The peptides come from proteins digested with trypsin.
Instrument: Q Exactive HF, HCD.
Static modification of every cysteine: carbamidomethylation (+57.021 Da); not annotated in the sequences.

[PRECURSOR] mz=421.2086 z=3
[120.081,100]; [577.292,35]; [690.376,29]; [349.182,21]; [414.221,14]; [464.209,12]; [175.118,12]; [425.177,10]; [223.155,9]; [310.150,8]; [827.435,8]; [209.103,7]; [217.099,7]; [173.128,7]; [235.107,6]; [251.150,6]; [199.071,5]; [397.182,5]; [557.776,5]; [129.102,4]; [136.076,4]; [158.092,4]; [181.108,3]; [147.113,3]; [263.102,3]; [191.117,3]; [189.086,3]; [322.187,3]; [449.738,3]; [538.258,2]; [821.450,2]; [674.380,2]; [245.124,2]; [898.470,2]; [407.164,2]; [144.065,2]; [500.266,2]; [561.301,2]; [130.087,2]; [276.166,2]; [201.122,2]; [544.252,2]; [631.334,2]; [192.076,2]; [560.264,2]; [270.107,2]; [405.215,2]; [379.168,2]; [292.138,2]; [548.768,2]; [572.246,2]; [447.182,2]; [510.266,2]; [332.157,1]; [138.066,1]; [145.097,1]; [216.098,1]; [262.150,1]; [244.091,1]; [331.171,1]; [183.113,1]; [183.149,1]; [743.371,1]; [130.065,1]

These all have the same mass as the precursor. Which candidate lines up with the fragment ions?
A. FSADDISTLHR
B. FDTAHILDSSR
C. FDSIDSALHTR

Choice B, FDTAHILDSSR.

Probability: 0.99
Marked peaks:
- imm F, 120.081
- y(1)-NH3, 158.092
- y(1), 175.118
- internal AH-CO, 181.108
- internal AH, 209.103
- internal HI-CO, 223.155
- a(2), 235.107
- y(2)-NH3, 245.124
- internal HI, 251.150
- y(2), 262.150
- b(2), 263.102
- internal TAH-H2O, 292.138
- internal TAH, 310.150
- internal AHI, 322.187
- y(3)-H2O, 331.171
- y(3)-NH3, 332.157
- y(3), 349.182
- y(7)-H2O++, 405.215
- y(7)++, 414.221
- internal DTAH, 425.177
- y(4)-NH3, 447.182
- y(8)++, 449.738
- y(4), 464.209
- y(9)++, 500.266
- b(10)++, 544.252
- y(10)-H2O++, 548.768
- y(10)++, 557.776
- y(5)-NH3, 560.264
- b(5), 572.246
- y(5), 577.292
- y(6), 690.376
- y(7), 827.435
- y(8), 898.470